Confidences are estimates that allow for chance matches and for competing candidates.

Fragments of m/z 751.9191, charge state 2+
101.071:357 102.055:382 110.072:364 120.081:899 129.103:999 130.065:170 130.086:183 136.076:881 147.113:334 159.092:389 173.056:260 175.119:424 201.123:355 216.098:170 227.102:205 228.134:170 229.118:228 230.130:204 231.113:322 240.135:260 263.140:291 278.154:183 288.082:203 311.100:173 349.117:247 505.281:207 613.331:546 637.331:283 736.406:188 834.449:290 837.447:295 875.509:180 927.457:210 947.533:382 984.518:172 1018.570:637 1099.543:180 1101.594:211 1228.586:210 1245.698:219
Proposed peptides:
  KENIALQLEAAFR, 0.90
Mods: none
Chemical formula: C67H111N19O20
Calculated mass: 1501.8253 Da
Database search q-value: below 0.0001
Species: Drosophila melanogaster
Fragment ions: [(101.07, "immonium Q"), (102.06, "immonium E"), (120.08, "immonium F"), (175.12, "y1"), (240.14, "b2-H2O"), (834.45, "y7"), (947.53, "y8"), (1018.57, "y9"), (1245.70, "y11")]

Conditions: The sample originates from Drosophila melanogaster. Digest: trypsin. Acquisition: HCD on Q Exactive.